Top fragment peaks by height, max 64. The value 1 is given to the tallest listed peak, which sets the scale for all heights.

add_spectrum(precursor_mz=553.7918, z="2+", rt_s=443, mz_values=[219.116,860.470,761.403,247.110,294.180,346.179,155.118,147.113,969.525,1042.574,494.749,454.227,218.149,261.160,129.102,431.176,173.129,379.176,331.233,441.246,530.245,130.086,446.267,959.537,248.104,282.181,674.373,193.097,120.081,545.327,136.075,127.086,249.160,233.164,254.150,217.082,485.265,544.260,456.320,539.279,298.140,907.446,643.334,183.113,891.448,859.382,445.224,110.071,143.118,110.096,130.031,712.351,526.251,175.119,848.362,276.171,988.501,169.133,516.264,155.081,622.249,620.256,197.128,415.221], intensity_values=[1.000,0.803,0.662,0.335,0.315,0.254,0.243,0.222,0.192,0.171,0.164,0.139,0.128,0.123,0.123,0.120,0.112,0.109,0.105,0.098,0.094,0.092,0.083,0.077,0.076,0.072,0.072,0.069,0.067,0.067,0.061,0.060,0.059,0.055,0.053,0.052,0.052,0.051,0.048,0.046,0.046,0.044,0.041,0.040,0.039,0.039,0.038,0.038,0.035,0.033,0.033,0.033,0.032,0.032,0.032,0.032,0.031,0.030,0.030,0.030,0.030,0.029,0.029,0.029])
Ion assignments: 147.113 -> y1 +K; 218.149 -> y2 +A; 331.233 -> y3 +I; 545.327 -> y5 +VD; 674.373 -> y6 +E; 761.403 -> y7 +S; 860.470 -> y8 +V; 959.537 -> y9 +V; 247.110 -> b2 +M(+15.99)V; 346.179 -> b3 +V; 129.102 -> y1-H2O; 130.086 -> y1-NH3; 183.113 -> b2-CH4SO; 282.181 -> b3-CH4SO; 712.351 -> b7-CH4SO; 219.116 -> a2; 217.082 -> int. SE; 415.221 -> int. VVSE; 431.176 -> int. SEVD
Peptide call: M(+15.99)VVSEVDIAK
How sure: 99%
Other possibilities: none close
Modified residues: oxidation on M1
Chemical formula: C47H83N11O17S
Monoisotopic mass: 1105.5689 Da
Mass error: +0.1 ppm
Share of listed intensity explained: 57%
Bonds covered: 8 of 9
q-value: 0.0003

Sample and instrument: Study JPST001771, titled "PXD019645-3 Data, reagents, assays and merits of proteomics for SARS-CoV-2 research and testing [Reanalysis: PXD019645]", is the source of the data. Sample conditions: material: cells. Enzyme used for proteolysis: trypsin. Instrument = Orbitrap Fusion Lumos.